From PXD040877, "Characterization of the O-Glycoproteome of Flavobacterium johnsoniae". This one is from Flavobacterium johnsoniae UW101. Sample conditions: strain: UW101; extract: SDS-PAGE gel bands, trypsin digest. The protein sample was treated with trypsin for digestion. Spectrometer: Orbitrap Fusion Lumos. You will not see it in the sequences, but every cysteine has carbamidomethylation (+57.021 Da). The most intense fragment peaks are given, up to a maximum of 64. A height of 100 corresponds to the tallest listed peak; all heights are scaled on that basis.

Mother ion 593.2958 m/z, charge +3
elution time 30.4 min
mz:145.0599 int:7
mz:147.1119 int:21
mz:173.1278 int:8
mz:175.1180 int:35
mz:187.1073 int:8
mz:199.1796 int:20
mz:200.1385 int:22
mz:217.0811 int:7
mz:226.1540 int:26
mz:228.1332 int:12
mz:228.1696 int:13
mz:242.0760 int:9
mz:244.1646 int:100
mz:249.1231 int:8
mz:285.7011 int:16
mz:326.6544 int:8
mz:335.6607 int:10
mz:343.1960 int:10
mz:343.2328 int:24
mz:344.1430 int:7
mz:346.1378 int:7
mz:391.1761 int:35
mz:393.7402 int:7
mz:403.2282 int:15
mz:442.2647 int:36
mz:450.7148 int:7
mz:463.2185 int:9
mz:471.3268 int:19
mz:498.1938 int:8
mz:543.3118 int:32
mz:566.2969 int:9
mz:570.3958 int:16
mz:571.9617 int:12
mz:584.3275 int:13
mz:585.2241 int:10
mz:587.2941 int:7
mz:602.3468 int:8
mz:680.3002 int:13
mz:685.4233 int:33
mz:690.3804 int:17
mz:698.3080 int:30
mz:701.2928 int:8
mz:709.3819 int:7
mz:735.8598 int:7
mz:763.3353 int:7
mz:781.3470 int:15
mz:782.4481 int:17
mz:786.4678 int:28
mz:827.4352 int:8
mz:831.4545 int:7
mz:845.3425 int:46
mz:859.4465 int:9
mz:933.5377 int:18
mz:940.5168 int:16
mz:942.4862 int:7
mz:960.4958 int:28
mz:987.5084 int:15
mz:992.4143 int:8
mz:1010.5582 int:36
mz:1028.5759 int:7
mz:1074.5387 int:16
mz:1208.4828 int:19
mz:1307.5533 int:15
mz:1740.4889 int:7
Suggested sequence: GSDTHSLM[Oxidation]FTDVKVPK [99%]
Modified residues: oxidation on M8 | Chemical formula: C77H124N20O26S | Order not fixed by the main ion series: G1-S2, D3-T4
Annotation:
b2: 145.0599
y1: 147.1119
int. DT: 217.0811
y2-H2O: 226.1540
int. VK: 228.1696
b3-H2O: 242.0760
y2: 244.1646
int. FT: 249.1231
y5++: 285.7011
int. DVK: 343.1960
y3: 343.2328
y7++: 393.7402
int. DVKV: 442.2647
int. FTDV: 463.2185
y4: 471.3268
b5: 498.1938
y5: 570.3958
parent-CH4SO+++: 571.9617
b6: 585.2241
parent-H2O+++: 587.2941
b7-H2O: 680.3002
y6: 685.4233
b7: 698.3080
y12++: 709.3819
b8-CH4SO: 781.3470
y7: 786.4678
b8: 845.3425
y8: 933.5377
b9: 992.4143
b11: 1208.4828
b12: 1307.5533